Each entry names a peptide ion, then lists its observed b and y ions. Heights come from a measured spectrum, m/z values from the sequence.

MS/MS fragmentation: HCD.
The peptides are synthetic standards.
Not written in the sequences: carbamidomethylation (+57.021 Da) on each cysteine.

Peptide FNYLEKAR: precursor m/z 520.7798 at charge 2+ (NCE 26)
175.119 ... 92 <y1+>
246.156 ... 124 <y2+>
262.119 ... 943 <b2+>
308.692 ... 21 <y5++>
374.251 ... 227 <y3+>
390.224 ... 542 <y6++>
425.182 ... 361 <b3+>
447.246 ... 597 <y7++>
503.294 ... 617 <y4+>
538.266 ... 48 <b4+>
616.378 ... 799 <y5+>
667.309 ... 30 <b5+>
779.441 ... 999 <y6+>
866.441 ... 26 <b7+>
893.484 ... 177 <y7+>

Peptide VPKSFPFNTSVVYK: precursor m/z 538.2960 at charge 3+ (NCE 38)
147.113 ... 467 <y1+>
197.128 ... 166 <b2+>
310.176 ... 999 <y2+>
325.223 ... 70 <b3+>
328.692 ... 59 <b6++>
409.245 ... 511 <y3+>
412.255 ... 45 <b4+>
508.313 ... 252 <y4+>
527.782 ... 17 <y9++>
559.324 ... 260 <b5+>
595.345 ... 397 <y5+>
601.316 ... 14 <y10++>
656.377 ... 57 <b6+>
696.393 ... 326 <y6+>
708.880 ... 17 <y12++>
757.406 ... 46 <y13++>
803.445 ... 94 <b7+>
810.436 ... 396 <y7+>
917.488 ... 15 <b8+>
957.504 ... 90 <y8+>
1054.557 ... 223 <y9+>
1105.568 ... 41 <b10+>
1201.625 ... 22 <y10+>
1204.636 ... 22 <b11+>
1288.657 ... 89 <y11+>

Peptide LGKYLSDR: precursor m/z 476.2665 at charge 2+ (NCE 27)
171.113 ... 44 <b2+>
175.119 ... 148 <y1+>
290.146 ... 18 <y2+>
299.208 ... 126 <b3+>
327.166 ... 3 <y5++>
377.178 ... 222 <y3+>
391.214 ... 555 <y6++>
419.725 ... 665 <y7++>
462.271 ... 242 <b4+>
490.262 ... 514 <y4+>
575.355 ... 66 <b5+>
653.325 ... 999 <y5+>
662.387 ... 9 <b6+>
777.414 ... 35 <b7+>
781.420 ... 72 <y6+>
838.442 ... 184 <y7+>

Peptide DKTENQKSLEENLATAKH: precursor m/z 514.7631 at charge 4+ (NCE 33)
156.077 ... 999 <y1+>
173.092 ... 32 <b3++>
178.108 ... 6 <y3++>
228.632 ... 91 <y4++>
244.129 ... 156 <b2+>
264.150 ... 108 <y5++>
284.172 ... 131 <y2+>
294.635 ... 9 <b5++>
320.692 ... 52 <y6++>
345.177 ... 38 <b3+>
355.209 ... 122 <y3+>
358.664 ... 6 <b6++>
377.714 ... 23 <y7++>
422.712 ... 9 <b7++>
434.877 ... 9 <b11+++>
442.235 ... 17 <y8++>
456.257 ... 475 <y4+>
466.228 ... 36 <b8++>
472.892 ... 5 <b12+++>
474.219 ... 69 <b4+>
506.757 ... 50 <y9++>
522.770 ... 43 <b9++>
527.294 ... 442 <y5+>
563.299 ... 17 <y10++>
587.291 ... 150 <b10++>
604.974 ... 23 <y16+++>
606.815 ... 31 <y11++>
640.378 ... 42 <y6+>
651.812 ... 161 <b11++>
670.862 ... 12 <y12++>
708.834 ... 266 <b12++>
716.321 ... 41 <b6+>
754.421 ... 14 <y7+>
765.376 ... 32 <b13++>
791.913 ... 9 <y14++>
844.416 ... 18 <b7+>
931.448 ... 7 <b8+>
1012.506 ... 9 <y9+>
1044.532 ... 8 <b9+>
1173.575 ... 18 <b10+>

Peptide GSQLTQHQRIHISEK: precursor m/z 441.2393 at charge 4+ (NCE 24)
145.061 ... 175 <b2+>
147.113 ... 66 <y1+>
238.639 ... 7 <y4++>
273.119 ... 34 <b3+>
276.155 ... 6 <y2+>
363.187 ... 41 <y3+>
383.216 ... 33 <y9+++>
386.203 ... 8 <b4+>
425.902 ... 19 <y10+++>
429.562 ... 7 <b11+++>
440.717 ... 51 <b8++>
459.585 ... 413 <y11+++>
476.271 ... 27 <y4+>
497.279 ... 999 <y12+++>
505.791 ... 89 <y8++>
539.281 ... 10 <b14+++>
539.966 ... 300 <y13+++>
568.976 ... 34 <y14+++>
574.320 ... 145 <y9++>
575.310 ... 22 <b10++>
613.330 ... 17 <y5+>
638.349 ... 85 <y10++>
643.839 ... 19 <b11++>
688.873 ... 166 <y11++>
726.414 ... 7 <y6+>
745.415 ... 37 <y12++>

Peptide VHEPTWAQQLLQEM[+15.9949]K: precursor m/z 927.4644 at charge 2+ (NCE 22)
147.113 ... 9 <y1+>
237.135 ... 435 <b2+>
294.148 ... 98 <y2+>
366.177 ... 999 <b3+>
423.191 ... 77 <y3+>
551.249 ... 129 <y4+>
564.278 ... 47 <b5+>
664.333 ... 85 <y5+>
744.879 ... 119 <y12++>
750.357 ... 100 <b6+>
777.417 ... 68 <y6+>
780.894 ... 27 <b13++>
809.401 ... 295 <y13++>
821.394 ... 87 <b7+>
854.412 ... 49 <b14++>
877.930 ... 209 <y14++>
905.476 ... 58 <y7+>
949.453 ... 54 <b8+>
1033.535 ... 70 <y8+>
1077.511 ... 42 <b9+>
1104.572 ... 146 <y9+>
1190.595 ... 81 <b10+>
1290.651 ... 44 <y10+>
1303.679 ... 122 <b11+>
1391.699 ... 16 <y11+>
1431.738 ... 76 <b12+>
1488.752 ... 801 <y12+>
1560.781 ... 70 <b13+>
1617.794 ... 280 <y13+>

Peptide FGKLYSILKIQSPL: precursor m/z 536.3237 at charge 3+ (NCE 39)
132.102 ... 36 <y1+>
205.097 ... 36 <b2+>
229.155 ... 999 <y2+>
316.187 ... 100 <y3+>
333.192 ... 126 <b3+>
444.245 ... 10 <y4+>
446.276 ... 239 <b4+>
557.329 ... 9 <y5+>
581.348 ... 36 <y10++>
582.363 ... 25 <b10++>
609.340 ... 96 <b5+>
646.392 ... 28 <b11++>
685.424 ... 46 <y6+>
689.908 ... 10 <b12++>
696.372 ... 165 <b6+>
798.508 ... 30 <y7+>
809.456 ... 154 <b7+>
922.540 ... 105 <b8+>
998.624 ... 9 <y9+>
1050.635 ... 21 <b9+>
1163.719 ... 6 <b10+>

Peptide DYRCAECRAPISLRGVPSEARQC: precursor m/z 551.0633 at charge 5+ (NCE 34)
179.048 ... 716 <y1+>
267.626 ... 22 <y4++>
279.098 ... 21 <b2+>
307.107 ... 30 <y2+>
333.637 ... 18 <b5++>
371.152 ... 27 <b8+++>
394.831 ... 85 <b9+++>
424.190 ... 28 <y7++>
427.182 ... 17 <b10+++>
435.199 ... 34 <b3+>
463.208 ... 294 <y3+>
534.245 ... 899 <y4+>
556.224 ... 177 <b8++>
591.743 ... 327 <b9++>
595.229 ... 23 <b4+>
602.623 ... 462 <b15+++>
635.645 ... 999 <b16+++>
636.828 ... 39 <y11++>
653.000 ... 233 <y17+++>
663.288 ... 306 <y5+>
666.266 ... 22 <b5+>
667.996 ... 33 <b17+++>
680.344 ... 289 <y12++>
696.014 ... 61 <y18+++>
696.811 ... 39 <b11++>
697.007 ... 322 <b18+++>
736.886 ... 27 <y13++>
740.021 ... 150 <b19+++>
750.320 ... 122 <y6+>
785.412 ... 25 <y14++>
795.309 ... 136 <b6+>
847.373 ... 30 <y7+>

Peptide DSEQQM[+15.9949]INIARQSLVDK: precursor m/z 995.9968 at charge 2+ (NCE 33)
147.113 ... 425 <y1+>
203.066 ... 66 <b2+>
262.140 ... 999 <y2+>
332.109 ... 82 <b3+>
361.208 ... 485 <y3+>
460.167 ... 281 <b4+>
474.292 ... 124 <y4+>
561.324 ... 198 <y5+>
735.261 ... 221 <b6+>
759.354 ... 61 <b13++>
766.417 ... 54 <y13++>
830.446 ... 51 <y14++>
845.484 ... 165 <y7+>
848.345 ... 61 <b7+>
894.967 ... 47 <y15++>
916.521 ... 445 <y8+>
938.483 ... 55 <y16++>
1029.605 ... 161 <y9+>
1143.648 ... 432 <y10+>
1256.732 ... 246 <y11+>
1403.767 ... 48 <y12+>

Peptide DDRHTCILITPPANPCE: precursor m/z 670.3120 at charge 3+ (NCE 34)
148.060 ... 685 <y1+>
308.091 ... 500 <y2+>
393.153 ... 307 <b6++>
405.144 ... 999 <y3+>
449.695 ... 654 <b7++>
506.237 ... 404 <b8++>
562.779 ... 105 <b9++>
613.303 ... 186 <b10++>
661.830 ... 169 <b11++>
784.329 ... 172 <y7+>
785.299 ... 98 <b6+>
898.384 ... 112 <b7+>
1011.468 ... 212 <b8+>
1124.552 ... 199 <b9+>
1225.599 ... 272 <b10+>

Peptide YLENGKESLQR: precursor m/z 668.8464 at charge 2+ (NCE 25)
175.119 ... 253 <y1+>
277.155 ... 405 <b2+>
466.251 ... 399 <y8++>
503.294 ... 216 <y4+>
530.773 ... 999 <y9++>
587.315 ... 525 <y10++>
632.336 ... 358 <y5+>
817.453 ... 230 <y7+>
931.496 ... 505 <y8+>
1060.538 ... 500 <y9+>

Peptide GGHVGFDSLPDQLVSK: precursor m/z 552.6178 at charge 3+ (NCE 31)
147.113 ... 161 <y1+>
234.145 ... 97 <y2+>
252.109 ... 88 <b3+>
333.213 ... 36 <y3+>
351.178 ... 95 <b4+>
379.167 ... 64 <b8++>
393.721 ... 734 <y7++>
555.267 ... 103 <b6+>
574.356 ... 64 <y5+>
670.294 ... 111 <b7+>
689.383 ... 171 <y6+>
757.326 ... 501 <b8+>
771.402 ... 88 <y14++>
786.436 ... 999 <y7+>
870.410 ... 136 <b9+>

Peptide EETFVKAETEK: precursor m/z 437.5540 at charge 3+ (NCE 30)
147.113 ... 707 <y1+>
353.193 ... 612 <y6++>
377.203 ... 201 <y3+>
402.727 ... 999 <y7++>
476.261 ... 721 <y8++>
506.246 ... 145 <y4+>
526.785 ... 713 <y9++>
577.283 ... 862 <y5+>
705.378 ... 614 <y6+>
804.446 ... 267 <y7+>